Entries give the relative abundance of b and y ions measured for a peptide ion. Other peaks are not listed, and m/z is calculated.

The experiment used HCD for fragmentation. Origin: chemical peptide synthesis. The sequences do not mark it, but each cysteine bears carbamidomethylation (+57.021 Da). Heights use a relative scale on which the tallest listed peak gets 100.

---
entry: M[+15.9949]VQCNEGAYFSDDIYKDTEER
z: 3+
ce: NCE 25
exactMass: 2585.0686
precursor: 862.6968
peak_list:
  - mz: 175.1190
    intensity: 8
    annotation: "y1"
  - mz: 247.1111
    intensity: 56
    annotation: "b2"
  - mz: 304.1616
    intensity: 19
    annotation: "y2"
  - mz: 375.1697
    intensity: 51
    annotation: "b3"
  - mz: 389.1905
    intensity: 4
    annotation: "y6 2+"
  - mz: 470.7222
    intensity: 7
    annotation: "y7 2+"
  - mz: 527.2642
    intensity: 4
    annotation: "y8 2+"
  - mz: 534.2518
    intensity: 17
    annotation: "y4"
  - mz: 584.7776
    intensity: 11
    annotation: "y9 2+"
  - mz: 649.2787
    intensity: 14
    annotation: "y5"
  - mz: 685.8071
    intensity: 25
    annotation: "y11 2+"
  - mz: 759.3414
    intensity: 41
    annotation: "y12 2+"
  - mz: 777.3737
    intensity: 11
    annotation: "y6"
  - mz: 778.2858
    intensity: 10
    annotation: "b6"
  - mz: 840.8730
    intensity: 46
    annotation: "y13 2+"
  - mz: 876.3916
    intensity: 16
    annotation: "y14 2+"
  - mz: 904.9023
    intensity: 86
    annotation: "y15 2+"
  - mz: 940.4371
    intensity: 18
    annotation: "y7"
  - mz: 969.4236
    intensity: 32
    annotation: "y16 2+"
  - mz: 1026.4451
    intensity: 57
    annotation: "y17 2+"
  - mz: 1053.5211
    intensity: 8
    annotation: "y8"
  - mz: 1069.4077
    intensity: 5
    annotation: "b9"
  - mz: 1106.4604
    intensity: 100
    annotation: "y18 2+"
  - mz: 1168.5481
    intensity: 7
    annotation: "y9"
  - mz: 1170.4897
    intensity: 79
    annotation: "y19 2+"
  - mz: 1220.0239
    intensity: 11
    annotation: "y20 2+"
  - mz: 1283.5750
    intensity: 4
    annotation: "y10"
  - mz: 1370.6071
    intensity: 11
    annotation: "y11"
  - mz: 1517.6754
    intensity: 6
    annotation: "y12"

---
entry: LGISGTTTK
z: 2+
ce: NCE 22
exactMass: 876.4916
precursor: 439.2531
peak_list:
  - mz: 147.1128
    intensity: 10
    annotation: "y1"
  - mz: 171.1128
    intensity: 28
    annotation: "b2"
  - mz: 284.1969
    intensity: 17
    annotation: "b3"
  - mz: 354.2003
    intensity: 41
    annotation: "y7 2+"
  - mz: 371.2289
    intensity: 10
    annotation: "b4"
  - mz: 450.2558
    intensity: 6
    annotation: "y4"
  - mz: 507.2773
    intensity: 26
    annotation: "y5"
  - mz: 594.3093
    intensity: 100
    annotation: "y6"
  - mz: 707.3934
    intensity: 37
    annotation: "y7"
  - mz: 764.4149
    intensity: 70
    annotation: "y8"

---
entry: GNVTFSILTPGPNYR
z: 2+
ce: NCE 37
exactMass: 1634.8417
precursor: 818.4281
peak_list:
  - mz: 136.0737
    intensity: 1
    annotation: "imm Y"
  - mz: 172.0717
    intensity: 36
    annotation: "b2"
  - mz: 175.1190
    intensity: 10
    annotation: "y1"
  - mz: 271.1401
    intensity: 11
    annotation: "b3"
  - mz: 338.1823
    intensity: 5
    annotation: "y2"
  - mz: 372.1878
    intensity: 9
    annotation: "b4"
  - mz: 519.2562
    intensity: 9
    annotation: "b5"
  - mz: 549.2780
    intensity: 6
    annotation: "y4"
  - mz: 606.2882
    intensity: 10
    annotation: "b6"
  - mz: 606.2994
    intensity: 10
    annotation: "y5"
  - mz: 683.3617
    intensity: 1
    annotation: "y12 2+"
  - mz: 703.3522
    intensity: 100
    annotation: "y6"
  - mz: 719.3723
    intensity: 1
    annotation: "b7"
  - mz: 804.3999
    intensity: 40
    annotation: "y7"
  - mz: 917.4839
    intensity: 54
    annotation: "y8"
  - mz: 1030.5568
    intensity: 19
    annotation: "b10"
  - mz: 1030.5680
    intensity: 19
    annotation: "y9"
  - mz: 1117.6000
    intensity: 41
    annotation: "y10"
  - mz: 1264.6685
    intensity: 20
    annotation: "y11"
  - mz: 1365.7162
    intensity: 13
    annotation: "y12"

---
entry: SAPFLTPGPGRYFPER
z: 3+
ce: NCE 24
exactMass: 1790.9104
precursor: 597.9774
peak_list:
  - mz: 159.0764
    intensity: 12
    annotation: "b2"
  - mz: 175.1190
    intensity: 6
    annotation: "y1"
  - mz: 256.1292
    intensity: 4
    annotation: "b3"
  - mz: 403.1976
    intensity: 3
    annotation: "b4"
  - mz: 511.2643
    intensity: 3
    annotation: "y8 2+"
  - mz: 516.2817
    intensity: 6
    annotation: "b5"
  - mz: 539.7751
    intensity: 3
    annotation: "y9 2+"
  - mz: 541.2931
    intensity: 5
    annotation: "b11 2+"
  - mz: 588.3015
    intensity: 100
    annotation: "y10 2+"
  - mz: 617.3293
    intensity: 4
    annotation: "b6"
  - mz: 638.8253
    intensity: 69
    annotation: "y11 2+"
  - mz: 695.3673
    intensity: 100
    annotation: "y12 2+"
  - mz: 696.3589
    intensity: 2
    annotation: "b13 2+"
  - mz: 711.3461
    intensity: 2
    annotation: "y5"
  - mz: 714.3821
    intensity: 2
    annotation: "b7"
  - mz: 744.8853
    intensity: 2
    annotation: "b14 2+"
  - mz: 768.9016
    intensity: 56
    annotation: "y13 2+"
  - mz: 809.4066
    intensity: 2
    annotation: "b15 2+"
  - mz: 817.4279
    intensity: 84
    annotation: "y14 2+"

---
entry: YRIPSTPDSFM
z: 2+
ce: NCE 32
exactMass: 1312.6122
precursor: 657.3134
peak_list:
  - mz: 150.0583
    intensity: 43
    annotation: "y1"
  - mz: 297.1267
    intensity: 34
    annotation: "y2"
  - mz: 320.1717
    intensity: 23
    annotation: "b2"
  - mz: 384.1588
    intensity: 3
    annotation: "y3"
  - mz: 433.2558
    intensity: 21
    annotation: "b3"
  - mz: 465.7376
    intensity: 3
    annotation: "b8 2+"
  - mz: 509.2536
    intensity: 8
    annotation: "b9 2+"
  - mz: 582.7878
    intensity: 2
    annotation: "b10 2+"
  - mz: 596.2385
    intensity: 28
    annotation: "y5"
  - mz: 617.3406
    intensity: 12
    annotation: "b5"
  - mz: 718.3882
    intensity: 100
    annotation: "b6"
  - mz: 881.3710
    intensity: 7
    annotation: "y8"
  - mz: 930.4680
    intensity: 76
    annotation: "b8"
  - mz: 1017.5000
    intensity: 76
    annotation: "b9"
  - mz: 1164.5684
    intensity: 21
    annotation: "b10"

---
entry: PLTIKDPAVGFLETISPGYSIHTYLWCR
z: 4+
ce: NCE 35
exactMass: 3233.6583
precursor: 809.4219
peak_list:
  - mz: 175.1190
    intensity: 26
    annotation: "y1"
  - mz: 211.1441
    intensity: 61
    annotation: "b2"
  - mz: 312.1918
    intensity: 23
    annotation: "b3"
  - mz: 335.1496
    intensity: 12
    annotation: "y2"
  - mz: 425.2758
    intensity: 10
    annotation: "b4"
  - mz: 468.2816
    intensity: 11
    annotation: "b9 2+"
  - mz: 496.7924
    intensity: 16
    annotation: "b10 2+"
  - mz: 518.2451
    intensity: 23
    annotation: "y7 2+"
  - mz: 518.2504
    intensity: 23
    annotation: "y12 3+"
  - mz: 521.2289
    intensity: 15
    annotation: "y3"
  - mz: 570.3266
    intensity: 24
    annotation: "b11 2+"
  - mz: 618.3032
    intensity: 7
    annotation: "y9 2+"
  - mz: 626.8687
    intensity: 4
    annotation: "b12 2+"
  - mz: 634.3130
    intensity: 15
    annotation: "y4"
  - mz: 668.3978
    intensity: 19
    annotation: "b6"
  - mz: 699.8348
    intensity: 8
    annotation: "y10 2+"
  - mz: 728.3455
    intensity: 15
    annotation: "y11 2+"
  - mz: 776.8719
    intensity: 100
    annotation: "y12 2+"
  - mz: 797.3763
    intensity: 24
    annotation: "y5"
  - mz: 820.3879
    intensity: 68
    annotation: "y13 2+"
  - mz: 836.4876
    intensity: 14
    annotation: "b8"
  - mz: 876.9299
    intensity: 13
    annotation: "y14 2+"
  - mz: 898.4240
    intensity: 37
    annotation: "y6"
  - mz: 905.4862
    intensity: 7
    annotation: "b25 3+"
  - mz: 927.4538
    intensity: 17
    annotation: "y15 2+"
  - mz: 935.5560
    intensity: 14
    annotation: "b9"
  - mz: 991.9751
    intensity: 15
    annotation: "y16 2+"
  - mz: 992.5775
    intensity: 27
    annotation: "b10"
  - mz: 1035.4829
    intensity: 45
    annotation: "y7"
  - mz: 1139.6459
    intensity: 23
    annotation: "b11"
  - mz: 1148.5670
    intensity: 11
    annotation: "y8"
  - mz: 1235.5990
    intensity: 21
    annotation: "y9"
  - mz: 1235.6149
    intensity: 21
    annotation: "y21 2+"
  - mz: 1455.6838
    intensity: 9
    annotation: "y11"
  - mz: 1552.7366
    intensity: 24
    annotation: "y12"
  - mz: 1639.7686
    intensity: 7
    annotation: "y13"

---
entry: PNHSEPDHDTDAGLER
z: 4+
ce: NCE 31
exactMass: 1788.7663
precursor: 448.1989
peak_list:
  - mz: 175.0846
    intensity: 5
    annotation: "b3 2+"
  - mz: 175.1190
    intensity: 35
    annotation: "y1"
  - mz: 209.1264
    intensity: 12
    annotation: "y3 2+"
  - mz: 212.1030
    intensity: 10
    annotation: "b2"
  - mz: 218.6006
    intensity: 7
    annotation: "b4 2+"
  - mz: 237.6372
    intensity: 7
    annotation: "y4 2+"
  - mz: 283.1219
    intensity: 22
    annotation: "b5 2+"
  - mz: 304.1616
    intensity: 93
    annotation: "y2"
  - mz: 305.4632
    intensity: 6
    annotation: "b8 3+"
  - mz: 343.8055
    intensity: 18
    annotation: "b9 3+"
  - mz: 349.1619
    intensity: 15
    annotation: "b3"
  - mz: 377.4881
    intensity: 9
    annotation: "b10 3+"
  - mz: 415.8304
    intensity: 28
    annotation: "b11 3+"
  - mz: 417.2456
    intensity: 49
    annotation: "y3"
  - mz: 436.1939
    intensity: 6
    annotation: "b4"
  - mz: 457.6912
    intensity: 6
    annotation: "b8 2+"
  - mz: 474.2671
    intensity: 100
    annotation: "y4"
  - mz: 507.2360
    intensity: 21
    annotation: "y9 2+"
  - mz: 515.2047
    intensity: 18
    annotation: "b9 2+"
  - mz: 545.3042
    intensity: 31
    annotation: "y5"
  - mz: 565.2365
    intensity: 13
    annotation: "b5"
  - mz: 565.7285
    intensity: 11
    annotation: "b10 2+"
  - mz: 613.2758
    intensity: 20
    annotation: "y11 2+"
  - mz: 623.2420
    intensity: 75
    annotation: "b11 2+"
  - mz: 658.7606
    intensity: 9
    annotation: "b12 2+"
  - mz: 660.3311
    intensity: 16
    annotation: "y6"
  - mz: 687.2712
    intensity: 15
    annotation: "b13 2+"
  - mz: 761.3788
    intensity: 11
    annotation: "y7"
  - mz: 777.3162
    intensity: 7
    annotation: "b7"
  - mz: 876.4058
    intensity: 9
    annotation: "y8"

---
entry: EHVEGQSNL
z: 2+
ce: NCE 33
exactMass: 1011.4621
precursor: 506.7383
peak_list:
  - mz: 132.1019
    intensity: 39
    annotation: "y1"
  - mz: 246.1448
    intensity: 21
    annotation: "y2"
  - mz: 267.1088
    intensity: 73
    annotation: "b2"
  - mz: 340.6536
    intensity: 10
    annotation: "b6 2+"
  - mz: 366.1772
    intensity: 95
    annotation: "b3"
  - mz: 495.2198
    intensity: 64
    annotation: "b4"
  - mz: 552.2413
    intensity: 40
    annotation: "b5"
  - mz: 680.2998
    intensity: 100
    annotation: "b6"
  - mz: 767.3318
    intensity: 32
    annotation: "b7"
  - mz: 881.3748
    intensity: 22
    annotation: "b8"

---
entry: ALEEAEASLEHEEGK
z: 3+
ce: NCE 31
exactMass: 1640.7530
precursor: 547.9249
peak_list:
  - mz: 147.1128
    intensity: 16
    annotation: "y1"
  - mz: 185.1284
    intensity: 95
    annotation: "b2"
  - mz: 204.1343
    intensity: 33
    annotation: "y2"
  - mz: 314.1711
    intensity: 12
    annotation: "b3"
  - mz: 333.1768
    intensity: 11
    annotation: "y3"
  - mz: 421.2061
    intensity: 4
    annotation: "y7 2+"
  - mz: 443.2137
    intensity: 6
    annotation: "b4"
  - mz: 462.2195
    intensity: 16
    annotation: "y4"
  - mz: 464.7222
    intensity: 22
    annotation: "y8 2+"
  - mz: 500.2407
    intensity: 43
    annotation: "y9 2+"
  - mz: 564.7620
    intensity: 28
    annotation: "y10 2+"
  - mz: 599.2784
    intensity: 28
    annotation: "y5"
  - mz: 600.2806
    intensity: 83
    annotation: "y11 2+"
  - mz: 664.8019
    intensity: 49
    annotation: "y12 2+"
  - mz: 728.3210
    intensity: 30
    annotation: "y6"
  - mz: 729.3232
    intensity: 100
    annotation: "y13 2+"
  - mz: 785.8652
    intensity: 7
    annotation: "y14 2+"
  - mz: 841.4050
    intensity: 18
    annotation: "y7"
  - mz: 928.4371
    intensity: 42
    annotation: "y8"
  - mz: 999.4742
    intensity: 37
    annotation: "y9"
  - mz: 1128.5167
    intensity: 11
    annotation: "y10"
  - mz: 1199.5538
    intensity: 15
    annotation: "y11"

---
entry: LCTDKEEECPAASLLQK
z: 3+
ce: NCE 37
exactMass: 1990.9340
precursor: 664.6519
peak_list:
  - mz: 147.1128
    intensity: 39
    annotation: "y1"
  - mz: 274.1220
    intensity: 56
    annotation: "b2"
  - mz: 275.1714
    intensity: 36
    annotation: "y2"
  - mz: 375.1697
    intensity: 7
    annotation: "b3"
  - mz: 388.2554
    intensity: 50
    annotation: "y3"
  - mz: 414.2529
    intensity: 41
    annotation: "y8 2+"
  - mz: 490.1966
    intensity: 9
    annotation: "b4"
  - mz: 501.3395
    intensity: 13
    annotation: "y4"
  - mz: 588.3715
    intensity: 38
    annotation: "y5"
  - mz: 659.4086
    intensity: 61
    annotation: "y6"
  - mz: 730.4457
    intensity: 34
    annotation: "y7"
  - mz: 747.3342
    intensity: 11
    annotation: "b6"
  - mz: 827.4985
    intensity: 100
    annotation: "y8"
  - mz: 876.3768
    intensity: 10
    annotation: "b7"
  - mz: 987.5292
    intensity: 9
    annotation: "y9"
  - mz: 1005.4194
    intensity: 23
    annotation: "b8"
  - mz: 1165.4500
    intensity: 8
    annotation: "b9"

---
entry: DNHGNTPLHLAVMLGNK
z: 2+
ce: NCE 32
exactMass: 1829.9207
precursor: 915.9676
peak_list:
  - mz: 147.1128
    intensity: 46
    annotation: "y1"
  - mz: 261.1557
    intensity: 52
    annotation: "y2"
  - mz: 318.1772
    intensity: 100
    annotation: "y3"
  - mz: 367.1360
    intensity: 84
    annotation: "b3"
  - mz: 424.1575
    intensity: 44
    annotation: "b4"
  - mz: 431.2613
    intensity: 91
    annotation: "y4"
  - mz: 493.7256
    intensity: 27
    annotation: "b9 2+"
  - mz: 538.2004
    intensity: 47
    annotation: "b5"
  - mz: 550.2676
    intensity: 57
    annotation: "b10 2+"
  - mz: 562.3018
    intensity: 91
    annotation: "y5"
  - mz: 585.7861
    intensity: 82
    annotation: "b11 2+"
  - mz: 635.3204
    intensity: 82
    annotation: "b12 2+"
  - mz: 639.2481
    intensity: 61
    annotation: "b6"
  - mz: 661.3702
    intensity: 30
    annotation: "y6"
  - mz: 700.8406
    intensity: 43
    annotation: "b13 2+"
  - mz: 732.4073
    intensity: 52
    annotation: "y7"
  - mz: 732.9032
    intensity: 19
    annotation: "y14 2+"
  - mz: 757.3826
    intensity: 16
    annotation: "b14 2+"
  - mz: 801.4327
    intensity: 42
    annotation: "y15 2+"
  - mz: 845.4913
    intensity: 43
    annotation: "y8"
  - mz: 849.3849
    intensity: 32
    annotation: "b8"
  - mz: 858.4541
    intensity: 25
    annotation: "y16 2+"
  - mz: 982.5502
    intensity: 31
    annotation: "y9"
  - mz: 986.4438
    intensity: 23
    annotation: "b9"
  - mz: 1099.5280
    intensity: 32
    annotation: "b10"
  - mz: 1170.5651
    intensity: 43
    annotation: "b11"
  - mz: 1192.6871
    intensity: 88
    annotation: "y11"
  - mz: 1269.6334
    intensity: 42
    annotation: "b12"
  - mz: 1293.7347
    intensity: 30
    annotation: "y12"
  - mz: 1400.6740
    intensity: 42
    annotation: "b13"
  - mz: 1407.7777
    intensity: 18
    annotation: "y13"
  - mz: 1464.7992
    intensity: 34
    annotation: "y14"

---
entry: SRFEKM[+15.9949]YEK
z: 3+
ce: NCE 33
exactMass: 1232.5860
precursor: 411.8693
peak_list:
  - mz: 147.1128
    intensity: 100
    annotation: "y1"
  - mz: 244.1404
    intensity: 38
    annotation: "b2"
  - mz: 276.1554
    intensity: 18
    annotation: "y2"
  - mz: 391.2088
    intensity: 31
    annotation: "b3"
  - mz: 398.1945
    intensity: 7
    annotation: "b6 2+"
  - mz: 439.2187
    intensity: 31
    annotation: "y3"
  - mz: 520.2514
    intensity: 73
    annotation: "b4"
  - mz: 586.2542
    intensity: 10
    annotation: "y4"
  - mz: 648.3464
    intensity: 69
    annotation: "b5"
  - mz: 795.3818
    intensity: 8
    annotation: "b6"

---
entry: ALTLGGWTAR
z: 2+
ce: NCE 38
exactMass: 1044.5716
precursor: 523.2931
peak_list:
  - mz: 175.1190
    intensity: 12
    annotation: "y1"
  - mz: 185.1284
    intensity: 32
    annotation: "b2"
  - mz: 246.1561
    intensity: 4
    annotation: "y2"
  - mz: 286.1761
    intensity: 16
    annotation: "b3"
  - mz: 347.2037
    intensity: 5
    annotation: "y3"
  - mz: 380.7086
    intensity: 1
    annotation: "y7 2+"
  - mz: 399.2602
    intensity: 1
    annotation: "b4"
  - mz: 456.2816
    intensity: 1
    annotation: "b5"
  - mz: 533.2831
    intensity: 4
    annotation: "y4"
  - mz: 590.3045
    intensity: 16
    annotation: "y5"
  - mz: 647.3260
    intensity: 100
    annotation: "y6"
  - mz: 760.4100
    intensity: 29
    annotation: "y7"
  - mz: 861.4577
    intensity: 34
    annotation: "y8"
  - mz: 974.5418
    intensity: 1
    annotation: "y9"